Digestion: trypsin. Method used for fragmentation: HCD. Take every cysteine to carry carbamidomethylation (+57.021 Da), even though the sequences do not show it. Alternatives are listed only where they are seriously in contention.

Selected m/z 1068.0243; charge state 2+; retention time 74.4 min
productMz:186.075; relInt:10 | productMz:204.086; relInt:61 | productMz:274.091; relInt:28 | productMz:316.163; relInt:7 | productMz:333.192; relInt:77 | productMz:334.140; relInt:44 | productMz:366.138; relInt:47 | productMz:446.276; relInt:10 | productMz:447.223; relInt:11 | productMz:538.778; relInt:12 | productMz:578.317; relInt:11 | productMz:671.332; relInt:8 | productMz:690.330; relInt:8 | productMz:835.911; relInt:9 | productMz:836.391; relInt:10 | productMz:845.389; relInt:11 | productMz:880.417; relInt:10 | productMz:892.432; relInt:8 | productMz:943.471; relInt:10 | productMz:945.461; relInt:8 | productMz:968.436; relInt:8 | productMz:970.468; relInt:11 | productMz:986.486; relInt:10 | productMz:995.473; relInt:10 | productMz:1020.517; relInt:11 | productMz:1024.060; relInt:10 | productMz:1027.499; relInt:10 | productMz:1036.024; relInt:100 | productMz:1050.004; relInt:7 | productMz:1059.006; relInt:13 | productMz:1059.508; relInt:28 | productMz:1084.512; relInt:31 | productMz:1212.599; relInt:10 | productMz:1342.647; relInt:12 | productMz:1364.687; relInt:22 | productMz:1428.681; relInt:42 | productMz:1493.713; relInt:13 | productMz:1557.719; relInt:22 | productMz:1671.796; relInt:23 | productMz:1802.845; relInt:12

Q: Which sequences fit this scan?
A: {"YSTLLESEKNTFM(ox)EIWK": 0.99}

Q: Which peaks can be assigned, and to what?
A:
333.19 y2 +WK
446.28 y3 +I
970.47 y7
1084.51 y8 +N
1212.60 y9 +K
671.33 y10^2+ +E
1428.68 y11 +S
1557.72 y12 +E
835.91 y13^2+ +L
986.49 y16^2+ +STL
578.32 b5
845.39 b14^2+
1802.85 b15 +I
316.16 y2-NH3
1020.52 y8-CH4SO
1364.69 y11-CH4SO
334.14 b3-H2O
447.22 b4-H2O
836.39 b14-H2O^2+
1036.02 parent-CH4SO^2+
1059.01 parent-H2O^2+
1059.51 parent-NH3^2+

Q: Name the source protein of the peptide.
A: Adenosine deaminase 2 (ADA2, Q9NZK5), residues 482 to 498.

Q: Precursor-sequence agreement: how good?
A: The calculated m/z is 1068.0219, so the error is +2.2 ppm.

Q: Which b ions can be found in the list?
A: b5, b14 and b15.